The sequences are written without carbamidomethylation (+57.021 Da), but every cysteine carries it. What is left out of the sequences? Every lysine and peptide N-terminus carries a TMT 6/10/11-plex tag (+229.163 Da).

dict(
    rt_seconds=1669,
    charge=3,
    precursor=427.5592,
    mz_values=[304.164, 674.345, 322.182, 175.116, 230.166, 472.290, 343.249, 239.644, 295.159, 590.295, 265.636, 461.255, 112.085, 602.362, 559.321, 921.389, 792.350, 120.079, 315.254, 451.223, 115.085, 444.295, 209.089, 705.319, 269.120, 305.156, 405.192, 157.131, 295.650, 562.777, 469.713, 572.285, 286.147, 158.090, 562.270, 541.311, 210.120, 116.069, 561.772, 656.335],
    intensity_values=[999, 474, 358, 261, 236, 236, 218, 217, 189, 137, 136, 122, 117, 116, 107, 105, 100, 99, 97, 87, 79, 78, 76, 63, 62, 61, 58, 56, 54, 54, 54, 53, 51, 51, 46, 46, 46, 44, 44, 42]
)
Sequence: LESDERFR
Reliability: very high
Theoretical neutral mass: 1279.6724 Da
Backbone bonds with an ion: 7 of 7
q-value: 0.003
Source protein: Peroxiredoxin-4 (Prdx4, O08807)
Residues the ladder does not order: none
Peak identities:
| m/z | ion |
|---|---|
| 175.116 | y1 |
| 322.182 | y2 |
| 239.644 | y3^2 |
| 304.164 | y4^2 |
| 405.192 | y6^2 |
| 469.713 | y7^2 |
| 343.249 | b1 |
| 472.290 | b2 |
| 559.321 | b3 |
| 674.345 | b4 |
| 158.090 | y1-NH3 |
| 305.156 | y2-NH3 |
| 461.255 | y3-NH3 |
| 590.295 | y4-NH3 |
| 295.159 | y4-H2O^2 |
| 295.650 | y4-NH3^2 |
| 705.319 | y5-NH3 |
| 792.350 | y6-NH3 |
| 921.389 | y7-NH3 |
| 541.311 | b3-H2O |
| 656.335 | b4-H2O |
| 315.254 | a1 |
| 444.295 | a2 |
| 286.147 | ER internal |
| 112.085 | imm. R-NH3 |
| 120.079 | imm. F |
| 230.166 | whole tag |

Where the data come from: The sample material stems from Mus musculus. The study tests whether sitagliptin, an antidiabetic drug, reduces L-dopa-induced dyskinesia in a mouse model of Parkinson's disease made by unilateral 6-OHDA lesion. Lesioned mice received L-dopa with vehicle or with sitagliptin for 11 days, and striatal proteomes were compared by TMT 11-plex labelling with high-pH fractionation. Protease for the digest: trypsin. The measurements used Orbitrap Exploris 240 as the mass spectrometer and HCD for fragmentation.